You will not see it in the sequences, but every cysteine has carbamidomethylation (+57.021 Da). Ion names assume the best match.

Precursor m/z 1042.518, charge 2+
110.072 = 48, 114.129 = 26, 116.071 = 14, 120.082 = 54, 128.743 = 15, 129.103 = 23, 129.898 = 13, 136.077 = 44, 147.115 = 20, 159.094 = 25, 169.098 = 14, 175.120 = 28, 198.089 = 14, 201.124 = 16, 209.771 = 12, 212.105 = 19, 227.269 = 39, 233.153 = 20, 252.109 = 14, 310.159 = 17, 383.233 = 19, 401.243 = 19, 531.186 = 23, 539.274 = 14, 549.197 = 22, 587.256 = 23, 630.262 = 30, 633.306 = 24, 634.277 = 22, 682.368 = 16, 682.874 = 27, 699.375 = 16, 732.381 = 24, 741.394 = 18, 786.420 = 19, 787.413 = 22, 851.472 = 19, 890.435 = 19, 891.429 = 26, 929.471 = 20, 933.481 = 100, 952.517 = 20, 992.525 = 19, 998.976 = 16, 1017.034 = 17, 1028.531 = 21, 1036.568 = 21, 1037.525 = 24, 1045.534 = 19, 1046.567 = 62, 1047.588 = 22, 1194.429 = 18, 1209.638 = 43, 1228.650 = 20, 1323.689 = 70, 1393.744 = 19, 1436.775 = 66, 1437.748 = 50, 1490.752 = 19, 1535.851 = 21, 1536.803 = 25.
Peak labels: 110.07: immonium H, 120.08: immonium F, 129.10: y1-H2O, 136.08: immonium Y, 147.12: y1, 201.12: int TV, 531.19: b5-H2O, 549.20: b5, 630.26: b6-H2O, 682.37: y6-NH3, 699.38: y6, 786.42: y7, 933.48: y8, 998.98: y17^2+, 1046.57: y9, 1209.64: y10, 1323.69: y11, 1436.78: y12, 1535.85: y13
Peptide candidates:
#1 SDMNTVLNYIFSH[Oxidation]AQVTK [65%]
Precursor neutral mass: 2083.021 Da

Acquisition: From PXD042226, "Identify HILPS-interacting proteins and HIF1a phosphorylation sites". This one is from Homo sapiens. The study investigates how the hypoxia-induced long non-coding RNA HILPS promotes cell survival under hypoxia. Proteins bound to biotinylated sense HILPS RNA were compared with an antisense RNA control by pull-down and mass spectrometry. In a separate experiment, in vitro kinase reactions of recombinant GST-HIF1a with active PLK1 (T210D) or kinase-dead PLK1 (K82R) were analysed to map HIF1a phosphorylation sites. The proteins were cleaved with trypsin. Fragmentation was carried out by HCD, with Q Exactive as the instrument.